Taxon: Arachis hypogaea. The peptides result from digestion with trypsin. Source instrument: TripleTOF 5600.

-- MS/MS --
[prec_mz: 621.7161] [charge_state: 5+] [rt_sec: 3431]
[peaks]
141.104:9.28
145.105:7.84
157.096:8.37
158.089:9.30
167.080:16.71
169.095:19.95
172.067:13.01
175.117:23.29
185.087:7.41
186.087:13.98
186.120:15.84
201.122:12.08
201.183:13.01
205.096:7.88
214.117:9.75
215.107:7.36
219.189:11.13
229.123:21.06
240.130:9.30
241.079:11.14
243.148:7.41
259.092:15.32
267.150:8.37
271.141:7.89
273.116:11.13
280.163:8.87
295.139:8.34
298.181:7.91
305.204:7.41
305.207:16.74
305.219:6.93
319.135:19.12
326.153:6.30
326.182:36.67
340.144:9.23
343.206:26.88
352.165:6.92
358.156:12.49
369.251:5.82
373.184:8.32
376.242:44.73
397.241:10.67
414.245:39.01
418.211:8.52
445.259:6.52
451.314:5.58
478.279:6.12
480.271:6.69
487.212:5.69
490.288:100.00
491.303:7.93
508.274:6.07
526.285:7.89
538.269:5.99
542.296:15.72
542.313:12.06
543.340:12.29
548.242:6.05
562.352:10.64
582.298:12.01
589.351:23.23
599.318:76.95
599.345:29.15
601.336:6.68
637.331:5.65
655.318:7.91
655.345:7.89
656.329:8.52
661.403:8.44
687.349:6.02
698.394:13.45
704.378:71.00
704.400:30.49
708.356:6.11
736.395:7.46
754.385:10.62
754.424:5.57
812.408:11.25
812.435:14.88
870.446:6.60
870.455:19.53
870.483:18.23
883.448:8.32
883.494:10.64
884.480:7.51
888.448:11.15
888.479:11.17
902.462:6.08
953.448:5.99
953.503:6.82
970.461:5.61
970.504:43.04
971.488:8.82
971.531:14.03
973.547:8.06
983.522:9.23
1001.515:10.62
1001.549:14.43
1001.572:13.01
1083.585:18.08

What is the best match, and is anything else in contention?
{"(+304.21)-ANVDPSLVEEVFFGNVISANVGQAPAR": "99%"}

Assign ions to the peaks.
141.104  internal-AP-CO
157.096  internal-VG
158.089  y1-NH3
167.080  internal-PS-H2O
169.095  internal-AP
172.067  internal-GN
175.117  y1
185.087  internal-PS
186.087  internal-AN
186.120  internal-NV-CO
201.122  internal-SL
205.096  internal-FG
214.117  internal-NV
229.123  y2-NH3
240.130  internal-APA
241.079  internal-EE-H2O
259.092  internal-EE
267.150  internal-FF-CO
271.141  internal-GNV
273.116  internal-SAN
295.139  internal-FF
305.207  intact tag
319.135  internal-FGN
326.182  y3-NH3
340.144  internal-VEE-H2O
343.206  y3
352.165  internal-FFG
358.156  internal-VEE
376.242  b1
397.241  internal-PSLV
414.245  y4
418.211  internal-FGNV
490.288  b2
526.285  internal-PSLVE
542.296  y11^2
542.313  y5
582.298  y6-NH3
589.351  b3
599.318  y6
655.318  internal-PSLVEE
687.349  b4-NH3
698.394  y7
704.378  b4
812.435  y8
870.455  b6-H2O
883.448  y9
888.479  b6
970.504  y10
973.547  a7
983.522  b7-H2O
1001.549  b7
1083.585  y11

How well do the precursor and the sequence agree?
The mass error is -25.9 ppm, as the calculated m/z is 621.7322.

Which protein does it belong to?
Acetoacetyl-coenzyme A thiolase (ACAT, A0A0R4UZT6), residues 51 to 77.

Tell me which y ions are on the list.
y1, y3, y4, y5, y6, y7, y8, y9, y10 and y11.